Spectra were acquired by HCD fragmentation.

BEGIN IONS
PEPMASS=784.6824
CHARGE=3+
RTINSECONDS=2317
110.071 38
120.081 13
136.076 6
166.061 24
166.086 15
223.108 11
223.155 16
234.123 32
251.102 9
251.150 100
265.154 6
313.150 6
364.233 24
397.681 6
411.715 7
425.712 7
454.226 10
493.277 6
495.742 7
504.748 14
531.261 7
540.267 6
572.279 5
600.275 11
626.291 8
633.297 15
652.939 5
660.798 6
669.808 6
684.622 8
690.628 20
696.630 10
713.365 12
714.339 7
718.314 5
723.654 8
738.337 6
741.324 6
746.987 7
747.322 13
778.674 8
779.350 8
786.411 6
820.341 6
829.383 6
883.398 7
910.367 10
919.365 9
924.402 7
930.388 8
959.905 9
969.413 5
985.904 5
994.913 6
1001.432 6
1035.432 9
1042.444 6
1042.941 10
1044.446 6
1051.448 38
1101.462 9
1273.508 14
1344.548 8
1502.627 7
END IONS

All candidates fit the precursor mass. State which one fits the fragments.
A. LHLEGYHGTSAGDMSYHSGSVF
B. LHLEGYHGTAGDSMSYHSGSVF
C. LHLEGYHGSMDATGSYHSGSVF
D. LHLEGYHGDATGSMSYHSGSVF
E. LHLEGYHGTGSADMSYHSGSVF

Choose B, LHLEGYHGTAGDSMSYHSGSVF. Ion types: b and y; matched: 19 for A, 23 for B, 16 for C, 19 for D and 19 for E.

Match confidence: confident, 99%
Peak assignments: {"b(2)": 251.150, "immonium H": 110.071, "y(20)²⁺": 1051.448, "b(3)": 364.233, "a(2)": 223.155, "y(6)": 633.297, "y(1)": 166.086, "b(9)²⁺": 504.748, "y(12)": 1273.508, "immonium F": 120.081, "y(21)³⁺ isotope": 747.322, "b(6)": 713.365, "SY-CO internal": 223.108, "b(8)²⁺": 454.226, "y(20)-H2O²⁺ isotope": 1042.941, "y(10)": 1101.462, "SY internal": 251.102, "b(20)-H2O²⁺": 1035.432, "y(13)": 1344.548, "y(18)²⁺": 930.388, "b(12)²⁺": 626.291, "prec-H2O³⁺": 778.674, "y(15)": 1502.627, "b(7)²⁺": 425.712, "y(8)": 883.398, "y(21)³⁺": 746.987, "b(9)-H2O²⁺": 495.742, "b(10)-H2O²⁺": 531.261, "immonium Y": 136.076, "y(16)²⁺": 820.341, "b(10)²⁺": 540.267, "y(2)": 265.154, "b(13)²⁺": 669.808, "b(13)-H2O²⁺": 660.798, "b(20)²⁺": 1044.446, "y(20)-H2O²⁺": 1042.444, "y(19)²⁺": 994.913, "b(4)": 493.277, "y(19)-H2O²⁺": 985.904}